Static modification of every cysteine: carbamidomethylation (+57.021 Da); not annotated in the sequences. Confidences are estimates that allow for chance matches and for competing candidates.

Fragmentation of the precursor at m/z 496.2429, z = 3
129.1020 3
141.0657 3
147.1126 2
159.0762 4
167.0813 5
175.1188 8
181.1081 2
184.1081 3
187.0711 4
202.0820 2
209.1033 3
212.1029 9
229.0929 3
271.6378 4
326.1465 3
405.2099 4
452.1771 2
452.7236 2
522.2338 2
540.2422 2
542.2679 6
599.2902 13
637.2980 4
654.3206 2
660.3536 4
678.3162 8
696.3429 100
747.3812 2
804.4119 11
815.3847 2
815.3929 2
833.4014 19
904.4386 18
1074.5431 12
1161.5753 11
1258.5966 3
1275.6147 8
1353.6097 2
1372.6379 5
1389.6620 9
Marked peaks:
m/z 175.1188: y_1
m/z 181.1081: AH-CO internal
m/z 184.1081: a_2
m/z 202.0820: NS internal
m/z 209.1033: AH internal
m/z 212.1029: b_2
m/z 229.0929: NN internal
m/z 271.6378: y_4++
m/z 326.1465: b_3
m/z 405.2099: y_3
m/z 452.7236: y_8++
m/z 522.2338: PGHTE internal
m/z 542.2679: y_4
m/z 599.2902: y_5
m/z 637.2980: b_7-NH3
m/z 654.3206: b_7
m/z 696.3429: y_6
m/z 815.3929: y_7-H2O
m/z 833.4014: y_7
m/z 904.4386: y_8
m/z 1074.5431: y_10
m/z 1161.5753: y_11
m/z 1258.5966: y_12-NH3
m/z 1275.6147: y_12
m/z 1372.6379: y_13-NH3
m/z 1389.6620: y_13
Interpretation: PNNSGIAHPGHTER [99%]
Modified residues: none | Elemental formula: C61H95N23O21 | Monoisotopic mass: 1485.7073 Da | Error: -0.3 ppm | Share of listed intensity explained: 82% | Bond coverage: 11 of 13 | Precursor neutral mass: 1485.707 Da

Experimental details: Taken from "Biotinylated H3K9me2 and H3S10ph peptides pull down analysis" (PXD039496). Organism of origin: Mus musculus. The sample: strain: EGFP-SSC cell line; material: spermatogonial stem cell lysate; treatment: H3S10ph peptide bait; time: 48 h differentiation co-culture; extract: biotin-streptavidin peptide pull-down, on-bead digest. Protein digestion was performed with trypsin. The instrument in this experiment was Orbitrap Fusion Lumos. Fragments with a clear isotope pattern were recalculated as singly charged ions.